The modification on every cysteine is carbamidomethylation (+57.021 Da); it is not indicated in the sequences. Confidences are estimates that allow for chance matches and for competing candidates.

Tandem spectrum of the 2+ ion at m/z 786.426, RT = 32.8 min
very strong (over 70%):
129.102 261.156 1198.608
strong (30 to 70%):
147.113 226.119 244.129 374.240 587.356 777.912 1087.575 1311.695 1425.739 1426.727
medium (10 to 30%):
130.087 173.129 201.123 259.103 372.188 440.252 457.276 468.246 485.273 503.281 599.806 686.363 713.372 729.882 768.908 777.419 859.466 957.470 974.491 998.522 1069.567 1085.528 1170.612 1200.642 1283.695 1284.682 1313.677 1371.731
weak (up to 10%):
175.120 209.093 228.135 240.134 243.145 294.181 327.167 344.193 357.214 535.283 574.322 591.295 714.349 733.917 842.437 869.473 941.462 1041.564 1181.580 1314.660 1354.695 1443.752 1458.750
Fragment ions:
| m/z | ion |
|---|---|
| 129.102 | y1-H2O |
| 130.087 | y1-NH3 |
| 147.113 | y1 |
| 173.129 | a2 |
| 201.123 | b2 |
| 228.135 | int(NL) |
| 240.134 | b3-H2O |
| 243.145 | y2-H2O |
| 244.129 | y2-NH3 |
| 259.103 | int(SGN) |
| 261.156 | y2 |
| 344.193 | a4 |
| 357.214 | y3-NH3 |
| 372.188 | b4 |
| 374.240 | y3 |
| 457.276 | a5 |
| 468.246 | b5-NH3 |
| 485.273 | b5 |
| 503.281 | y4 |
| 535.283 | b10(2+) |
| 574.322 | y5 |
| 591.295 | b11-NH3(2+) |
| 599.806 | b11(2+) |
| 686.363 | y12(2+) |
| 713.372 | b7 |
| 729.882 | y13(2+) |
| 777.419 | precursor-H2O(2+) |
| 777.912 | precursor-NH3(2+) |
| 842.437 | y7-NH3 |
| 859.466 | y7 |
| 869.473 | b8 |
| 957.470 | y8-NH3 |
| 974.491 | y8 |
| 998.522 | b9 |
| 1041.564 | a10 |
| 1069.567 | b10 |
| 1087.575 | y9 |
| 1170.612 | a11 |
| 1181.580 | b11-NH3 |
| 1198.608 | b11 |
| 1200.642 | y10 |
| 1283.695 | a12 |
| 1311.695 | b12 |
| 1354.695 | y12-NH3 |
| 1371.731 | y12 |
| 1425.739 | b13 |
| 1458.750 | y13 |
Call: LSGNLLDREAELNK
Est. probability: 99%
Mods: none
Molecular formula: C66H114N20O24
Calculated monoisotopic mass: 1570.8315 Da
Measured neutral mass: 1570.837 Da

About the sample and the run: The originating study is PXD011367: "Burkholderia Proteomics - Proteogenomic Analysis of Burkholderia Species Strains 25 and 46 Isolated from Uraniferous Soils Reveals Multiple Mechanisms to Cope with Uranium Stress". Derived from Burkholderia sp. H5.7(2011). Sample conditions: strain: SRS-46; genome: SAMN08567954; material: cells; treatment: untreated (no uranium); dose: 0 µM uranium; time: 1 day; medium: 4 M medium with 0.04% yeast extract. Cleaved with trypsin. Mass spectrometer: Q Exactive.